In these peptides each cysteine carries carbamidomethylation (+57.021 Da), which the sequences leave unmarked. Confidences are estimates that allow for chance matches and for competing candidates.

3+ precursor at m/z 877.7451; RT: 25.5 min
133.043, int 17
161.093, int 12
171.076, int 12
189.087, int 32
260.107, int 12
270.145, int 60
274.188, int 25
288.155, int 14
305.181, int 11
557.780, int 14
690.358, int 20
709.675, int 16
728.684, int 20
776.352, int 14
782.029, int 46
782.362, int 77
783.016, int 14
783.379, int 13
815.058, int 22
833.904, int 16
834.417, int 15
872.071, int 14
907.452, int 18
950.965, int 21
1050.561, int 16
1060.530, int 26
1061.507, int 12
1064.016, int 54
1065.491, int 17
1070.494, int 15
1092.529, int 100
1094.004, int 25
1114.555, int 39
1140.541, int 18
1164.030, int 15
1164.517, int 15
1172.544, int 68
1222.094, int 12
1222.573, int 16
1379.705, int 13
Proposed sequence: STVCGPESFTADHKPLM[Oxidation]GEAPEVR (0.90)
Mods: oxidation on M17
Error: +1.1 ppm
Neutral mass: 2630.213 Da
Interpreted peaks:
133.043  imm(C(cam))
161.093  a2
171.076  b2-H2O
189.087  b2
260.107  int. VC
270.145  b3-H2O
274.188  y2
288.155  b3
557.780  y10(2+)
690.358  y12(2+)
782.029  y21(3+)
782.362  y21(3+) isotope
783.379  y14(2+)
833.904  y15(2+)
872.071  precursor-NH3(3+)
907.452  y16(2+)
950.965  y17(2+)
1050.561  y10-CH4SO
1060.530  y20-CH4SO(2+)
1064.016  y19(2+)
1092.529  y20(2+)
1114.555  y10
1140.541  y21-CH4SO(2+)
1164.030  y21-NH3(2+)
1172.544  y21(2+)
1222.094  y22(2+)
1379.705  y12

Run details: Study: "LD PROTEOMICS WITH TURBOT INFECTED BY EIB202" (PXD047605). Sample species: Scophthalmus maximus. The digest was prepared with trypsin. The mass spectrometer used was Q Exactive HF, with HCD as the fragmentation method.